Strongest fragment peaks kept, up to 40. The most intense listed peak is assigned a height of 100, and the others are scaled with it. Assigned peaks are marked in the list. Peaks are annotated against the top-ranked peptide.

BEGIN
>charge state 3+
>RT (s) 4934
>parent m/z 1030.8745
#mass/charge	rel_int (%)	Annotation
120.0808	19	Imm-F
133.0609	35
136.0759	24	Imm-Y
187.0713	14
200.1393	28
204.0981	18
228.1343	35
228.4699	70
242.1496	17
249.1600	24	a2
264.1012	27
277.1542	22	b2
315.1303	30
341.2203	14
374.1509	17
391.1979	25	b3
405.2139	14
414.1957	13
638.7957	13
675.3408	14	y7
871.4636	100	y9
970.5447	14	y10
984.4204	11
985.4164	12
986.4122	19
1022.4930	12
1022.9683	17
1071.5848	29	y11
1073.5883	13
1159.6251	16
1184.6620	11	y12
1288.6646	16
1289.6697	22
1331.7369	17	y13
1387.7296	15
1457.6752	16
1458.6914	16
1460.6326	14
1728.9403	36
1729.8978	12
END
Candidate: IYNISGNGSPLADSKEIFLTVPVGGGESLR (90%)
Mods: none; Chemical formula: C137H220N36O45; Precursor error: -0.5 ppm; Explained intensity: 34%; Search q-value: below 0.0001; Protein: Borealin (CDCA8, Q53HL2); Residues: 211-240; Protein's organism: Homo sapiens; Residues whose order the peaks leave open: I1-Y2, I4-I17, P22-V23, G24-R30

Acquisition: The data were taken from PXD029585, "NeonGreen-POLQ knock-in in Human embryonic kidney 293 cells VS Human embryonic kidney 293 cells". The origin of the sample is Homo sapiens. Sample details: strain: HEK-293T; material: nuclear extract; extract: mNeonGreen-Trap immunoprecipitation. Digested with trypsin. The measurements used Orbitrap Exploris 480 as the mass spectrometer and HCD for fragmentation.